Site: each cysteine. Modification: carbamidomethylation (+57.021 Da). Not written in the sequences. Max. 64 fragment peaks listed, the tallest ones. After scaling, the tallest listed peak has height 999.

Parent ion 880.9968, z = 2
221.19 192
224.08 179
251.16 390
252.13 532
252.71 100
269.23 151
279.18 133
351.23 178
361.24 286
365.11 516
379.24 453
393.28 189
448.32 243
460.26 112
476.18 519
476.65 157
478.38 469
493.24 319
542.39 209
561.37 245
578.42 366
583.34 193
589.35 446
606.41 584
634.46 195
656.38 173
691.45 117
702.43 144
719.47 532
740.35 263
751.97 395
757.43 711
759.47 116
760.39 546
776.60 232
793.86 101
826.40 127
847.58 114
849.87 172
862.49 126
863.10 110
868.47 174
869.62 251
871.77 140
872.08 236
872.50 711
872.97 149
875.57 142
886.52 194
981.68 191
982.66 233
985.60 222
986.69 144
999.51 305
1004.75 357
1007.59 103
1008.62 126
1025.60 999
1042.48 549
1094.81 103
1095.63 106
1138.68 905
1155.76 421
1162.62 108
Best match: KLHNILGVETGGPGGRR
ID confidence: confident
Chemical formula: C75H129N27O22 | Monoisotopic mass: 1759.9805 Da | Precursor error: -0.9 ppm | Share of listed intensity explained: 49% | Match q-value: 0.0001 | Taxon: Homo sapiens | Observed mass: 1759.979 Da
Matched peaks: 351.23 is a3; 361.24 is b3-18; 379.24 is b3; 476.18 is b4-17; 493.24 is b4 or y10^2+; 542.39 is y5; 578.42 is y12^2+ or a5; 589.35 is b5-17; 606.41 is b5; 656.38 is y7; 691.45 is a6; 702.43 is b6-17; 719.47 is b6; 740.35 is y8-17; 757.43 is y8; 759.47 is b7-17; 760.39 is y15^2+; 776.60 is b7; 847.58 is a8; 868.47 is y9-18; 872.08 is prec-18^2+; 875.57 is b8; 886.52 is y9; 985.60 is y10; 986.69 is y10 isotope; 1004.75 is b9; 1042.48 is y11; 1155.76 is y12; 1162.62 is b11

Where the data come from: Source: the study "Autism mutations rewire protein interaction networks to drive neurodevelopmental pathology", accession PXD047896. The sample was obtained from Homo sapiens. Experimental condition: method: Orbitrap Fusion Lumos, label-free. enzyme=trypsin. The spectra were recorded with HCD fragmentation. Fragment m/z values are accurate only to about 0.5.